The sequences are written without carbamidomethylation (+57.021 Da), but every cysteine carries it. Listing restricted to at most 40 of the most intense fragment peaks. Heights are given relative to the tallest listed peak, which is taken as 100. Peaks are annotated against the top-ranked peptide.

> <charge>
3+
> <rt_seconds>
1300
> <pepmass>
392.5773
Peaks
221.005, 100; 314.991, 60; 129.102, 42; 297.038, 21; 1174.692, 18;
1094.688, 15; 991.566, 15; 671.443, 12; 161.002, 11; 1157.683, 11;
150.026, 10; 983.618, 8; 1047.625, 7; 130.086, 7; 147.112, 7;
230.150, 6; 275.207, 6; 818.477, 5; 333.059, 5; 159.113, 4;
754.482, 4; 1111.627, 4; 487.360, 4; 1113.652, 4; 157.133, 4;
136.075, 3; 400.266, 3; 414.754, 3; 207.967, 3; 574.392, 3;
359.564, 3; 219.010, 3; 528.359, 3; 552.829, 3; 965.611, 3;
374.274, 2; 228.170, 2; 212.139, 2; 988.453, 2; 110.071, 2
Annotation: 129.102 = y1-H2O; 671.443 = y6; 983.618 = y9-CH4SO; 1047.625 = y9; 130.086 = y1-NH3; 147.112 = y1; 230.150 = b2; 275.207 = y2; 818.477 = y7; 754.482 = y7-CH4SO; 487.360 = y4; 574.392 = y5; 965.611 = b9-CH4SO; 374.274 = y3; 212.139 = b2-H2O
Proposed peptide: KTKM[Oxidation]PSLVKK (0.90)
Modifications: oxidation on M4 | Monoisotopic mass: 1174.7108 Da | Explained intensity: 27% | Cleavages seen: 9 of 9 | Observed mass: 1174.710 Da

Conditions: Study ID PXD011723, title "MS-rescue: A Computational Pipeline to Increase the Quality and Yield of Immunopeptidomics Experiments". Source organism: Homo sapiens. Experimental condition: strain: Jurkat; material: cells; health: T-cell acute lymphoblastic leukemia; treatment: lysis with Triton X-100; dose: 0.113% (w/v); detergent concentration: high relative to critical micelle concentration; extract: HLA class I immunoprecipitation (W6/32); fraction: pooled odd fractions. The peptides were measured without protease digestion. Instrument = Orbitrap Fusion Lumos.